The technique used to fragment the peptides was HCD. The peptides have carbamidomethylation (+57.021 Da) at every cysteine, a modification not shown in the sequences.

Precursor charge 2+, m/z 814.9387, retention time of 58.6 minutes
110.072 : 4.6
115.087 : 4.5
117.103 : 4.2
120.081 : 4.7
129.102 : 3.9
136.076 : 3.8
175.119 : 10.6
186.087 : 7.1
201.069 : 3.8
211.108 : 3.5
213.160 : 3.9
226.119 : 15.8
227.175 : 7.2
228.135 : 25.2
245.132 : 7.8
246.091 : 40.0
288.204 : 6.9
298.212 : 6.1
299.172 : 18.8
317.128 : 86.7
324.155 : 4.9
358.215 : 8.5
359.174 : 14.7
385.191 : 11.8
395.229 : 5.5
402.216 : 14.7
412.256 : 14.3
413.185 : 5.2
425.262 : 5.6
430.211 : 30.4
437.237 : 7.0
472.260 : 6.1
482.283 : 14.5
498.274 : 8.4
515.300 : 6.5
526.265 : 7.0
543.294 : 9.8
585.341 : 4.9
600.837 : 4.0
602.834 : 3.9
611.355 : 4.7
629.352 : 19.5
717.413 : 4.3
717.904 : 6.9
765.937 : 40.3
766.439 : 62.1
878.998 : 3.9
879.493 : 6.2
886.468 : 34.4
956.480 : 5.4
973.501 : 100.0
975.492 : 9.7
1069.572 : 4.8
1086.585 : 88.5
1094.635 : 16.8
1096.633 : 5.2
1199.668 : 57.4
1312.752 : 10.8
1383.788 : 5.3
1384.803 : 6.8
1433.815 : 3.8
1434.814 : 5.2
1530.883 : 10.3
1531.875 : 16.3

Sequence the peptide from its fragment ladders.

The precursor ion (m/z 814.9387, charge 2+) has a neutral mass of 1627.863 Da.

y series from the C-terminal end, starting value H2O + H+ (19.018):
y1 175.119: +156.101 = R
y2 288.204: +113.085 = L/I
y3 425.262: +137.058 = H
y4 482.283: +57.021 = G
y5 629.352: +147.069 = F
y7 886.468: +257.116 = a mass that would fit A + W, or E + Q
y8 973.501: +87.033 = S
y9 1086.585: +113.084 = L/I
y10 1199.668: +113.083 = L/I
y11 1312.752: +113.084 = L/I
y12 1383.788: +71.036 = A
Subtract the last y ion from the whole peptide (MH+): 245.08 = a mass that would fit M + N

b series | from N-terminus | start H+ (1.007):
b2 246.091: +245.084 = a mass that would fit M + N
b3 317.128: +71.037 = A
b4 430.211: +113.083 = L/I
b5 543.294: +113.083 = L/I

From these steps alone: [245.084]ALLLS[257.116]FGHLR. Each L may be isoleucine.

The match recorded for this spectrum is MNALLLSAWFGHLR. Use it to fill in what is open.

The gap of 245.084 is MN, calculated 245.083.
The gap of 257.116 is AW, calculated 257.116.
Its calculated mass is 1627.866 Da, and the precursor gives 1627.863.

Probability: 0.99
Fragment matches:
  175.119 y1
  288.204 y2
  425.262 y3
  482.283 y4
  629.352 y5
  886.468 y7
  973.501 y8
  1086.585 y9
  1199.668 y10
  1312.752 y11
  1383.788 y12
  246.091 b2
  317.128 b3
  430.211 b4
  543.294 b5
  956.480 y8-17
  413.185 b4-17
  526.265 b5-17
  402.216 a4
  515.300 a5
  186.087 int. NA
  227.175 int. LL
  298.212 int. ALL
  299.172 int. NAL
  412.256 int. NALL
  110.072 immonium H
  120.081 immonium F
  1384.803 y12 M+1